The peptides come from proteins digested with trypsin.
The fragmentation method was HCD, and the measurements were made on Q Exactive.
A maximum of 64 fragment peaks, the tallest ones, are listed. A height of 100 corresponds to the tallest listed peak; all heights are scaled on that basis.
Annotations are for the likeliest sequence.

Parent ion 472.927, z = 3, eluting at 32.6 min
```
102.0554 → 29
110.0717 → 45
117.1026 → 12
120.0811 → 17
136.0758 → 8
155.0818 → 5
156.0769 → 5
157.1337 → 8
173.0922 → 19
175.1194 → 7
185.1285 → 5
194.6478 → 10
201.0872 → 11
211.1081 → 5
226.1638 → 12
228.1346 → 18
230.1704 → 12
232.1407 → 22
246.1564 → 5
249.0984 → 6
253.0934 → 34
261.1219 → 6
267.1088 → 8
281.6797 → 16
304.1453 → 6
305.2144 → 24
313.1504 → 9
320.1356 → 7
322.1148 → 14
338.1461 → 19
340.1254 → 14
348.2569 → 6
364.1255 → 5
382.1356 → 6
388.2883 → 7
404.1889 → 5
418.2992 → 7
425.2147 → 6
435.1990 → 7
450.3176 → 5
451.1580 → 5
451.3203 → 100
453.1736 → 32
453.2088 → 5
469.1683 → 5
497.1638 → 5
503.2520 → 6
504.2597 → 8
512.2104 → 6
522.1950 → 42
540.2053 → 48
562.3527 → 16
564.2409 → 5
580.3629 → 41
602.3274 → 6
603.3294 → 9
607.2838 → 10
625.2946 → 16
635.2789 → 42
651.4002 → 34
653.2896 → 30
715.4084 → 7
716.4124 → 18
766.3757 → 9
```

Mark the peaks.
y1 (451.3203), b5 (540.2053), immonium H (110.0717), b6-H2O (635.2789), b5-H2O (522.1950), y2 (580.3629), internal HD (253.0934), y3 (651.4002), b4 (453.1736), b6 (653.2896), immonium E (102.0554), cleaved tag (305.2144), a2 (173.0922), b3 (338.1461), y2-H2O (562.3527), y2-H2O 2+ (281.6797), a6 (625.2946), internal HDS (340.1254), internal HDS-H2O (322.1148), y1 2+ (226.1638), b2 (201.0872), b7 (766.3757), internal EH (267.1088), internal LA-CO (157.1337), b3-H2O (320.1356), a5 (512.2104), internal EH-H2O (249.0984), internal EHD (382.1356), internal HDSI (453.2088), internal EHD-H2O (364.1255), internal LA (185.1285), internal EHDS (469.1683)

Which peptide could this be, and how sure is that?
AEHDSILAEK(+304.21) (0.99)